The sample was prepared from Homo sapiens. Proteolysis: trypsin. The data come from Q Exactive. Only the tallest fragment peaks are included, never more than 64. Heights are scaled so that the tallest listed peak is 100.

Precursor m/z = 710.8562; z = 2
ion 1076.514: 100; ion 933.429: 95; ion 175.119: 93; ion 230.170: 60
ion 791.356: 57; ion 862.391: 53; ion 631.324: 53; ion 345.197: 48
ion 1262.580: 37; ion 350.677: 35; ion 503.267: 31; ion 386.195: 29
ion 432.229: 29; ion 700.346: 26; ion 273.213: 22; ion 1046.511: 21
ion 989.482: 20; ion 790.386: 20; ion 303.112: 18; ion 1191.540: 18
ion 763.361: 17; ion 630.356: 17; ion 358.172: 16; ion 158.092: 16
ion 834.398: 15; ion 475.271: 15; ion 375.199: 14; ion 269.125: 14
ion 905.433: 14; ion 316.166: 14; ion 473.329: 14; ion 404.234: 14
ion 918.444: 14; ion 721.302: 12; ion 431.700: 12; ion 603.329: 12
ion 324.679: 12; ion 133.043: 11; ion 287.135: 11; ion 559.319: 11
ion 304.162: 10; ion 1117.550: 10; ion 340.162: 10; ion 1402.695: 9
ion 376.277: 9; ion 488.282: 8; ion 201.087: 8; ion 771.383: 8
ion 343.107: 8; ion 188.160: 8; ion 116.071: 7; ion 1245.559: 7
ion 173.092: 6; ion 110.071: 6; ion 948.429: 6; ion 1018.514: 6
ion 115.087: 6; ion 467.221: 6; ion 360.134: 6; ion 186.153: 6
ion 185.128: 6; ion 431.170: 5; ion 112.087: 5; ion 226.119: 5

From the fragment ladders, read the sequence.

The precursor ion (m/z 710.8562, charge 2+) has a neutral mass of 1419.698 Da.

y ions, from the C-terminus, starting at water plus a proton (19.018):
y1 175.119: +156.101 = R
y2 304.162: +129.043 = E
y3 375.199: +71.037 = A
y4 488.282: +113.083 = L/I
y5 559.319: +71.037 = A
y6 630.356: +71.037 = A
y7 790.386: +160.030 = C(+57.02)
y8 918.444: +128.058 = Q
y9 989.482: +71.038 = A
y10 1076.514: +87.032 = S
MH+ minus the last y ion: 344.19 = D with the terminal +229.16

The b series goes from the N-terminus, and its starting value is a proton (1.007):
b1 345.197: +344.190 = D with the terminal +229.16
b2 432.229: +87.032 = S
b3 503.267: +71.038 = A
b4 631.324: +128.057 = Q
b5 791.356: +160.032 = C(+57.02)
b6 862.391: +71.035 = A
b7 933.429: +71.038 = A
b8 1046.511: +113.082 = L/I
b9 1117.550: +71.039 = A
Difference between MH+ less water and the last b ion: 285.14 = a mass that would fit E + R, or V + W

Record: peptide (+229.16)-DSAQC(+57.02)AAIAER, matched; mass 1419.698 Da, calculated. The steps do not tell L from I, so the letters chosen there are not shown by the ladders.

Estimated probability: 99%
Marked peaks: 112.087: imm. R-NH3 | 133.043: imm. C(cam) | 158.092: y1-NH3 | 173.092: internal AE-CO | 175.119: y1 | 185.128: internal AI | 201.087: internal AE | 230.170: intact tag | 287.135: y2-NH3 | 303.112: internal C(+57.02)AA | 304.162: y2 | 345.197: b1 | 358.172: y3-NH3 | 360.134: internal AQC(+57.02) | 375.199: y3 | 404.234: a2 | 431.170: internal AQC(+57.02)A | 432.229: b2 | 475.271: a3 | 488.282: y4 | 503.267: b3 | 559.319: y5 | 603.329: a4 | 630.356: y6 | 631.324: b4 | 763.361: a5 | 790.386: y7 | 791.356: b5 | 834.398: a6 | 862.391: b6 | 905.433: a7 | 918.444: y8 | 933.429: b7 | 989.482: y9 | 1018.514: a8 | 1046.511: b8 | 1076.514: y10 | 1117.550: b9